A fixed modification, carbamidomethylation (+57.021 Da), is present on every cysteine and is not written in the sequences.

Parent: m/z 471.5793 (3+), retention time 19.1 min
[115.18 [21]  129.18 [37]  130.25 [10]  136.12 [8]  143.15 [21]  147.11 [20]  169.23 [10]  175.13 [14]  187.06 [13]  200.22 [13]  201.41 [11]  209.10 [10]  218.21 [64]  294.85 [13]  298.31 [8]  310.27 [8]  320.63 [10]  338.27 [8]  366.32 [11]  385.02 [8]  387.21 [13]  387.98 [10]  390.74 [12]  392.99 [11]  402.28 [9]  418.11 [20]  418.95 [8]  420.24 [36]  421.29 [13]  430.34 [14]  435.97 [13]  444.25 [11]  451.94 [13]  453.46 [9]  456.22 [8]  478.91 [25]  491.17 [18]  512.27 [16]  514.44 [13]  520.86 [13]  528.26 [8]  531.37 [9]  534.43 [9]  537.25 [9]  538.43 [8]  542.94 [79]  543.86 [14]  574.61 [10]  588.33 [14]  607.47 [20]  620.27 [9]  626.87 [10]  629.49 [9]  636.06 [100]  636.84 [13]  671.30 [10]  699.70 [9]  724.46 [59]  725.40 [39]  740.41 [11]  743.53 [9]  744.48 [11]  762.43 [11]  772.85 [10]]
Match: AAGEGAGRPDIATAR (high, 99%)
Mods: none
Mass error: -0.5 ppm
Share of listed intensity explained: 32%
Backbone bonds with an ion: 9 of 14
Neutral mass: 1411.716 Da
Order taken from the database: G5-A6, G7-R8, P9-D10, A12-A14
Annotation: 115.18 a2; 143.15 b2; 175.13 y1; 200.22 b3; 418.11 y4; 418.95 y4 iso1; 478.91 y9(2+); 531.37 y5; 542.94 y11(2+); 607.47 y12(2+); 636.06 y13(2+); 671.30 y14(2+); 743.53 y7

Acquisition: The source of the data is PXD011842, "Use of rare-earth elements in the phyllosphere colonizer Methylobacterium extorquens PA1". The origin of the sample is Methylorubrum extorquens PA1. Sample details: strain: PA1; material: bacterial cells. The digest was prepared with trypsin. Instrument: Orbitrap Fusion, HCD. Fragment masses are of low resolution, good to about 0.5 m/z.